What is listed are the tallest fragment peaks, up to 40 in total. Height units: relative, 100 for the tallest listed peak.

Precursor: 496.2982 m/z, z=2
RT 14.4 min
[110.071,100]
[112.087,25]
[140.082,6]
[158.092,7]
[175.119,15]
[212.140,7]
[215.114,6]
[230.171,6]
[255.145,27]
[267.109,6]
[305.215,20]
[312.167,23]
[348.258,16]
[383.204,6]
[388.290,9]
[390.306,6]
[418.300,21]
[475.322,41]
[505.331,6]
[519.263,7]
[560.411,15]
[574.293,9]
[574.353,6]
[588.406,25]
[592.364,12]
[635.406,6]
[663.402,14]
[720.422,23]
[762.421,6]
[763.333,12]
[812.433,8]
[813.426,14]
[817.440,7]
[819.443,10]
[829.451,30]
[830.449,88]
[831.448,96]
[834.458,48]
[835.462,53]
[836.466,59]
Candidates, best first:
- (tmtpro)-LSSAGPR (prob. 99%)
Mods: a TMTpro tag on the N-terminus | Chemical formula: C36[13C]7H75N11[15N]2O13 | Mass error: +3.6 ppm | Matched intensity: 25% | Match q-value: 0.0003 | Protein's organism: Homo sapiens | Observed mass: 990.582 Da | Order not shown by the fragments: none
Fragment annotation:
- y1, 175.12
- y6, 574.29
- b1, 418.30
- b2, 505.33
- b3, 592.36
- b4, 663.40
- b5, 720.42
- y1-NH3, 158.09
- y2-NH3, 255.15
- y3-NH3, 312.17
- y4-NH3, 383.20
- b3-H2O, 574.35
- a1, 390.31
- a4, 635.41
- immonium R-NH3, 112.09
- intact tag, 305.22

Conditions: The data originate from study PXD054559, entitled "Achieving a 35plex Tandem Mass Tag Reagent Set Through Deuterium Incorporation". Organism(s): Homo sapiens. The sample: material: cells. Enzymatic digestion was performed using trypsin. Dissociation method: HCD.